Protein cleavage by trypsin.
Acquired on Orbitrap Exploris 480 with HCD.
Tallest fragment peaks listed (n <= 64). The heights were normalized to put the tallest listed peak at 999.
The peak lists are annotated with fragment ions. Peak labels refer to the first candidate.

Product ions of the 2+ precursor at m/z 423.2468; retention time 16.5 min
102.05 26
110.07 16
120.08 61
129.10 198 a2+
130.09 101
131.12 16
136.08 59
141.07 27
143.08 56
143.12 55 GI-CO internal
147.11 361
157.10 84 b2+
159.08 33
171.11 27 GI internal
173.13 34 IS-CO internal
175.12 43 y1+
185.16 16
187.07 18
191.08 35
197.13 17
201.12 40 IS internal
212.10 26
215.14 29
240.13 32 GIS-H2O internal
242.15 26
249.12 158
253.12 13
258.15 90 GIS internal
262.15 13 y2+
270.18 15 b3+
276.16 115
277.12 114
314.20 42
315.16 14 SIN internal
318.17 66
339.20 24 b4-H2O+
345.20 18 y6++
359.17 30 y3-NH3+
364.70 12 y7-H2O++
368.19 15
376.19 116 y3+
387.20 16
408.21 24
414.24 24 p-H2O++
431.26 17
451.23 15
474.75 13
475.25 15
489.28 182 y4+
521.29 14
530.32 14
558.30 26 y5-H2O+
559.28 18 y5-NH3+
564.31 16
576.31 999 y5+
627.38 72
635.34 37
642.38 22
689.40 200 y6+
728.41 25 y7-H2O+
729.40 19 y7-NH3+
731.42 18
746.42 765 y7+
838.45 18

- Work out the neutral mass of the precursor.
  Taking the proton mass 1.00728 off the m/z and then multiplying by 2 gives 844.479 Da.

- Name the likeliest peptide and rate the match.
  VGISINSR [firm]